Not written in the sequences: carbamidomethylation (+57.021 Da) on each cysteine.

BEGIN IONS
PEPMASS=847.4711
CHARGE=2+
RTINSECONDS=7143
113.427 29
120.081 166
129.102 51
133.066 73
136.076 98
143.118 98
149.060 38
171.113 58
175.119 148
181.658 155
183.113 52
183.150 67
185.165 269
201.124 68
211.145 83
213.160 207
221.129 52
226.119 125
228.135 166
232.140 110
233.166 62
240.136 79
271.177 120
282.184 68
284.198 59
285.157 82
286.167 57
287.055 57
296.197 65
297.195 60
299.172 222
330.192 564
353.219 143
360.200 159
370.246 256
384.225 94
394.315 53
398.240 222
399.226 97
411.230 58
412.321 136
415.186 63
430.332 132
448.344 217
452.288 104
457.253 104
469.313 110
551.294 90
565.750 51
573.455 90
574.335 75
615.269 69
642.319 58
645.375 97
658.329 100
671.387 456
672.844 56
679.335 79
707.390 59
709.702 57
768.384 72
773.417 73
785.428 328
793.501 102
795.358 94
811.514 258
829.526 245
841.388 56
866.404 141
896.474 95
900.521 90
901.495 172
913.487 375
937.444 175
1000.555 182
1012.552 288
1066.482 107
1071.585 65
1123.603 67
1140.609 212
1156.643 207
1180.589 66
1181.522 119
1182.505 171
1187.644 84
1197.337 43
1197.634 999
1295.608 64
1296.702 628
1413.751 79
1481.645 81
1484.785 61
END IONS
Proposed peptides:
1) GLGAVVGQVQNPTIQGR [almost certain, 99%]
Modified residues: none | Monoisotopic mass: 1692.9271 Da | Precursor mass error: +0.3 ppm | Matched intensity: 40% | Cleavages seen: 14 of 16 | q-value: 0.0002 | Source protein: Putative diacylated glycolipid transporter LprF (lprF, P9WK47) | Residues: 161-177 | Taxon: Mycobacterium tuberculosis
Assignments:
175.119  y1
232.140  y2
360.200  y3
574.335  y5
671.387  y6
785.428  y7
913.487  y8
1012.552  y9
1140.609  y10
1197.634  y11
1296.702  y12
171.113  b2
228.135  b3
299.172  b4
398.240  b5
143.118  a2
271.177  a4
370.246  a5
285.157  VGQ internal
384.225  VVGQ internal
Probably mixed in: LVADLDEAAEDNYVR, 2+, precursor 846.91. Ions: b2 213.160, b3 284.198, b4 399.226, y4 551.294, y7 866.404, y8 937.444, y9 1066.482

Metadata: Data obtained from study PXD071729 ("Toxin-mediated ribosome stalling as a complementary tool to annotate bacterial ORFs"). Organism of origin: Mycobacterium tuberculosis H37Rv. Proteolysis: trypsin. Data acquired on Orbitrap Eclipse.